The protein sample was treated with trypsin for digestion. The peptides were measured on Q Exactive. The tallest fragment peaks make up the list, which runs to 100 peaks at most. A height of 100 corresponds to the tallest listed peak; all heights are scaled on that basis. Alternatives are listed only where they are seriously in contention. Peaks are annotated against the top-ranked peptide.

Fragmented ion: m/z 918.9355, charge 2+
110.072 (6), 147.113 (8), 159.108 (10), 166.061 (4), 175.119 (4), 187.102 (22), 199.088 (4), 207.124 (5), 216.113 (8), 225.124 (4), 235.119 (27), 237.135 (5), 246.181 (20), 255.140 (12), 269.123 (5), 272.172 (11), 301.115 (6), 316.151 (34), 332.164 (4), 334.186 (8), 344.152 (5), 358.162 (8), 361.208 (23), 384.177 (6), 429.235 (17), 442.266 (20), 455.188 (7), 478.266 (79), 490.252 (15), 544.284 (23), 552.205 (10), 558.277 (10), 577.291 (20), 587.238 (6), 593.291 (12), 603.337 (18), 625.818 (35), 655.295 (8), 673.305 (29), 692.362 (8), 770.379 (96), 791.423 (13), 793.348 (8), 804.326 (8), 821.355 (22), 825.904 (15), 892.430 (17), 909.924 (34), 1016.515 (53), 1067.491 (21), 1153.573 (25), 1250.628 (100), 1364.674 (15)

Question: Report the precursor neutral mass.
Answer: 1835.856 Da [(m/z − 1.00728) × 2].

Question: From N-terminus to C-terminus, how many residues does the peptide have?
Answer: It contains 18 residues.

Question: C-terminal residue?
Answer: Arginine, symbol R.

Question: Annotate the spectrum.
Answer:
175.119 → y1 +R
272.172 → y2 +P
544.284 → y5 +GSQ
770.379 → y7 +PE
1016.515 → y9 +VF
1153.573 → y10 +H
577.291 → y10^2+
1250.628 → y11 +P
625.818 → y11^2+
1364.674 → y12 +N
825.904 → y16^2+
301.115 → b4
587.238 → b7 +ATN
821.355 → b9 +PH
1067.491 → b11 +VF
455.188 → b6-18
804.326 → b9-17
909.924 → p-18^2+
207.124 → int(PH-28)
235.119 → int(PH)
237.135 → int(HV)
334.186 → int(PHV)
110.072 → immonium H

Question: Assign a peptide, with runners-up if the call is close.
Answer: {"GEGGATNPHVFPEGSQPR": 0.99}

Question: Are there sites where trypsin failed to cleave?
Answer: Zero.

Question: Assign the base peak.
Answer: What appears at m/z 1250.628 is y11, namely the last 11 residues (PHVFPEGSQPR), charge 1+.